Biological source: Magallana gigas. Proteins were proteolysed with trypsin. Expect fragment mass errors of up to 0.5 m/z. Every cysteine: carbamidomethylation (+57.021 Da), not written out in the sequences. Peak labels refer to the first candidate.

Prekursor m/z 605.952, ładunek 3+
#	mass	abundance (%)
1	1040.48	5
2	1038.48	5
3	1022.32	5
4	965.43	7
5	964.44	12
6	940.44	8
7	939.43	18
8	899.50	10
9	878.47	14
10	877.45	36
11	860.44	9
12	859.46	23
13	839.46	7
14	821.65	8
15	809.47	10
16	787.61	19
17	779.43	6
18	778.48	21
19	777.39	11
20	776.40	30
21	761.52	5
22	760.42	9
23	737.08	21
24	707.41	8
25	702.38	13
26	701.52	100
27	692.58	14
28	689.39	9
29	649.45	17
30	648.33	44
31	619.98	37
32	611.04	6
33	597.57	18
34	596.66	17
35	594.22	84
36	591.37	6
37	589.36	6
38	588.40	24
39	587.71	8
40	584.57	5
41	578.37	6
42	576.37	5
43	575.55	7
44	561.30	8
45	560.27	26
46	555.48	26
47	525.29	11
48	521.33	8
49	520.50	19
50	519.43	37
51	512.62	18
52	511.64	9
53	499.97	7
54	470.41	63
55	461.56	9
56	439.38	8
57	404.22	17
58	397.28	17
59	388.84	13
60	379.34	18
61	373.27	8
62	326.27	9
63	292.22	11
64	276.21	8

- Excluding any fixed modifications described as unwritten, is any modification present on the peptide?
  No modifications to list.

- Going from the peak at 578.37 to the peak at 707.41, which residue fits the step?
  Subtraction gives 129.04, which matches the residue mass of glutamate (E) (129.04).

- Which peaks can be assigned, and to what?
  276.21 = y2, 404.22 = y3, 519.43 = y4, 648.33 = y5, 776.40 = y6, 388.84 = y6^2, 939.43 = y7, 470.41 = y7^2, 1038.48 = y8, 555.48 = y9^2, 619.98 = y10^2, 701.52 = y11^2, 737.08 = y12^2, 787.61 = y13^2, 578.37 = b5, 707.41 = b6, 877.45 = b8, 439.38 = b8^2, 1040.48 = b9, 326.27 = b3-H2O, 397.28 = b4-H2O, 560.27 = b5-H2O, 689.39 = b6-H2O, 760.42 = b7-H2O, 859.46 = b8-H2O, 778.48 = b7 or y13-H2O^2, 561.30 = b5-H2O 13C, 761.52 = b7-H2O 13C, 777.39 = y6 13C, 860.44 = b8-H2O 13C, 878.47 = b8 13C, 940.44 = y7 13C

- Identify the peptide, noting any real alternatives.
  ELTAYEAVYQEDQTR
Confidence: confident